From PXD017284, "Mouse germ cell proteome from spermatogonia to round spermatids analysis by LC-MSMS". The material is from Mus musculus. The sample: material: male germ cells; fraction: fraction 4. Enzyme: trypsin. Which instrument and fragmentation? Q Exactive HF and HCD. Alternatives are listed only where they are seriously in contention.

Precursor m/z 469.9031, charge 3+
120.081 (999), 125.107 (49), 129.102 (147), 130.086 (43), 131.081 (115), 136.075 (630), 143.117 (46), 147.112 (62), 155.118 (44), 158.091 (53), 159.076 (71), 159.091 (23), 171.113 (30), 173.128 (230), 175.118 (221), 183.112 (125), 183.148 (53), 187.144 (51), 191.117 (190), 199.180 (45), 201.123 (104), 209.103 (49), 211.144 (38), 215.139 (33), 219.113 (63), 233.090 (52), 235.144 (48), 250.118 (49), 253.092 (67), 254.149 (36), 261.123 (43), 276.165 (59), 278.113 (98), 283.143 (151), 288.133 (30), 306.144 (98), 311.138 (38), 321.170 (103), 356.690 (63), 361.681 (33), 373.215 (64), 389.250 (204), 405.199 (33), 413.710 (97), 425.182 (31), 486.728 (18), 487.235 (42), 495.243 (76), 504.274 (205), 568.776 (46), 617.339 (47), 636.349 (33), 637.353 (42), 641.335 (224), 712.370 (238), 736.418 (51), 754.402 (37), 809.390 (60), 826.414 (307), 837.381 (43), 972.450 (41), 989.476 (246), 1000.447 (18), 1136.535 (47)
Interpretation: LSAFYNAHDLTR (confidence 99%)
Formula: C63H94N18O19 | Monoisotopic mass: 1406.6943 Da | Bonds covered: 10 of 11
Peak identities: 175.12 (y1) | 276.17 (y2) | 389.25 (y3) | 504.27 (y4) | 641.34 (y5) | 321.17 (y5^2+) | 712.37 (y6) | 356.69 (y6^2+) | 826.41 (y7) | 413.71 (y7^2+) | 989.48 (y8) | 495.24 (y8^2+) | 1136.54 (y9) | 568.78 (y9^2+) | 201.12 (b2) | 158.09 (y1-NH3) | 809.39 (y7-NH3) | 405.20 (y7-NH3^2+) | 972.45 (y8-NH3) | 486.73 (y8-NH3^2+) | 183.11 (b2-H2O) | 254.15 (b3-H2O) | 173.13 (a2) | 131.08 (SA-CO internal) | 159.08 (SA internal) | 187.14 (LT-CO internal) | 191.12 (AF-CO internal) | 209.10 (AH internal) | 215.14 (LT internal) | 219.11 (AF internal) | 250.12 (YN-CO internal) | 253.09 (HD internal) | 278.11 (YN internal) | 283.14 (FY-CO internal) | 288.13 (SAF-H2O internal) | 306.14 (SAF internal) | 311.14 (FY internal) | 425.18 (FYN internal) | 120.08 (imm F) | 136.08 (imm Y)